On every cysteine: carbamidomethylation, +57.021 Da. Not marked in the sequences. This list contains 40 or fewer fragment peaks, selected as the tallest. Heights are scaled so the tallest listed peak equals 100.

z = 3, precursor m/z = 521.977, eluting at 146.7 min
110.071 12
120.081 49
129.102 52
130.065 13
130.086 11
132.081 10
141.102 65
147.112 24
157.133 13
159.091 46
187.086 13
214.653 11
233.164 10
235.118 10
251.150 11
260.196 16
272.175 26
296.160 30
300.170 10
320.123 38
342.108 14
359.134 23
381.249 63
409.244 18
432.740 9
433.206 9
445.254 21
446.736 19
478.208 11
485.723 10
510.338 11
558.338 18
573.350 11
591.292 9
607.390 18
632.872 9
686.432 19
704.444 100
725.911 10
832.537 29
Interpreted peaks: 704.444 is y6, 129.102 is y1-H2O, 120.081 is imm F, 159.091 is imm W, 320.123 is GDF internal, 832.537 is y7, 272.175 is a2, 147.112 is y1, 359.134 is WGD internal, 445.254 is PPHL internal, 607.390 is y5, 558.338 is PPHLI internal, 260.196 is y2, 110.071 is imm H, 510.338 is y4, 130.086 is y1-NH3, 251.150 is HL internal, 300.170 is b2, 725.911 is y12^2, 235.118 is PH internal, 632.872 is y11^2, 433.206 is GDFI internal
ID: IWGDFIKPPHLIK
Probability correct: 0.90
Mods: none
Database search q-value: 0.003
Peptide ends: one end was not made by the enzyme

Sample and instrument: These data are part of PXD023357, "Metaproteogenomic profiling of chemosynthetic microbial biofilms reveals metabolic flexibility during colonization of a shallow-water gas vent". Sample details: organism: microbial mat metagenome (Epsilon- and Gammaproteobacteria); material: filamentous microbial biofilm; setting: shallow-water marine gas vent, about 3 m depth; extract: total protein, Laemmli buffer and urea, in-gel trypsin digest; method: label-free nanoLC-MS/MS, C18, Q Exactive HF, data-dependent acquisition. Protease used: trypsin.